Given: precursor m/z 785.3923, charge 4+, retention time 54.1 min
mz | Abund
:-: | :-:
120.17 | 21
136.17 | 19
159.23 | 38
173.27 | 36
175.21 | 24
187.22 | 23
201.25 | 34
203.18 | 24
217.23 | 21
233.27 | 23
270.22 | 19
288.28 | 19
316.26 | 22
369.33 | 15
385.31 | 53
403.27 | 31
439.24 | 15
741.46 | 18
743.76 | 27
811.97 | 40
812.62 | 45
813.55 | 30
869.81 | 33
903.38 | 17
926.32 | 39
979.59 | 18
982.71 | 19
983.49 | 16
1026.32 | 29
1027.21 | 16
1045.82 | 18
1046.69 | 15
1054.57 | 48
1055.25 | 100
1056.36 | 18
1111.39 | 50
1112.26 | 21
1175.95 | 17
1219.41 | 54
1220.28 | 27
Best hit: SDISISVSELGSLLDHSGPHKEAEQYIAR
Match probability: 0.90
Modified residues: none | Calculated mass: 3137.5629 Da | Matched intensity: 52% | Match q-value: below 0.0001 | Protein: Inducible lysine decarboxylase (cadA, P0A9H4) | Residues the ladder does not order: S1-D2, I5-V7, S17-K21, E22-A28
Annotated peaks: imm(Y) = 136.17 | y1 = 175.21 | b2 = 203.18 | a3 = 288.28 | b3 = 316.26 | b4-18 = 385.31 | b4 = 403.27 | y20(3+) = 741.46 | y13(2+) = 743.76 | y14(2+) = 811.97 | y15(2+) = 869.81 | y16(2+) = 926.32 | y8 = 979.59 | y17(2+) = 982.71 | y18(2+) = 1026.32 | y19-18(2+) = 1045.82 | y19(2+) = 1054.57 | y20(2+) = 1111.39 | y21(2+) = 1175.95 | y22(2+) = 1219.41

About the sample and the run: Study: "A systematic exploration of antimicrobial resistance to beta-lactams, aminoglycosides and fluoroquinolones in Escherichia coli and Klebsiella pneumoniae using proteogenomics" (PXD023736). The sample was prepared from Escherichia coli. Conditions of this sample: material: cell pellet; medium: Mueller-Hinton II broth; time: overnight culture. The protease used was trypsin. The measurements used Orbitrap Fusion Lumos as the mass spectrometer and HCD for fragmentation. Low-resolution MS/MS; allow 0.5 m/z on fragment masses.